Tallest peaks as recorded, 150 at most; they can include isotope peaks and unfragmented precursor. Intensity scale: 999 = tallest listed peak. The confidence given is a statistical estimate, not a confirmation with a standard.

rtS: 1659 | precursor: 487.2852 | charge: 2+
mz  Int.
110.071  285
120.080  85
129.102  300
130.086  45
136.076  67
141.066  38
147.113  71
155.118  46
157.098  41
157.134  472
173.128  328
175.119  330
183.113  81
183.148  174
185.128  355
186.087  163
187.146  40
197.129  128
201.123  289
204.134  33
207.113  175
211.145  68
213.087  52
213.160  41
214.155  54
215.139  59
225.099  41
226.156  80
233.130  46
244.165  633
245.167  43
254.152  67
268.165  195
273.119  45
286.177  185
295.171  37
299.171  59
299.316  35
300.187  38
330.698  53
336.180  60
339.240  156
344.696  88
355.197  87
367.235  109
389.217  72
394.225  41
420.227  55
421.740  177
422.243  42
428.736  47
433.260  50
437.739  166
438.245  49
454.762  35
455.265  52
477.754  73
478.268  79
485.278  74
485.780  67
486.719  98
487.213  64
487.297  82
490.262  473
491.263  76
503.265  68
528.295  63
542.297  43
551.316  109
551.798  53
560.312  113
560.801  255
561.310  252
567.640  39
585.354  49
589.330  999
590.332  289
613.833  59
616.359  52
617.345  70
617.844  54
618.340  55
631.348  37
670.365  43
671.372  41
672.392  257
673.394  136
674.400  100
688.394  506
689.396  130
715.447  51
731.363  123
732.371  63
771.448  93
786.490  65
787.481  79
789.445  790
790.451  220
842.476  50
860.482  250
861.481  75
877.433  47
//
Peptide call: LATVVTVDR (0.99)
Precursor error: -4.7 ppm; Backbone bonds with an ion: 7 of 8; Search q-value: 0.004; Measured neutral mass: 972.556 Da; Cleavage: one end was not made by the enzyme; Order taken from the database: V7-D8
Ions assigned: {"157.13": "a2", "173.13": "internal-TV-CO", "175.12": "y1", "183.11": "internal-TV-H2O", "185.13": "b2", "201.12": "internal-TV", "268.17": "b3-H2O", "273.12": "y2-NH3", "286.18": "b3", "295.17": "y5++", "367.24": "b4-H2O", "389.22": "y3", "421.74": "y8-H2O++", "422.24": "y8-H2O++ isotope", "490.26": "y4", "491.26": "y4 isotope", "585.35": "b6", "589.33": "y5", "590.33": "y5 isotope", "688.39": "y6", "689.40": "y6 isotope", "789.45": "y7", "790.45": "y7 isotope", "842.48": "y8-H2O", "860.48": "y8", "861.48": "y8 isotope"}

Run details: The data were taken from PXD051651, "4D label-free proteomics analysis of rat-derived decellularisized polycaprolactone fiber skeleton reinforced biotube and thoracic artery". The sample material stems from Rattus norvegicus. Sample details: material: decellularized polycaprolactone fiber reinforced biotube. Cleaved with trypsin. Fragmentation by HCD; spectra measured on Orbitrap Fusion.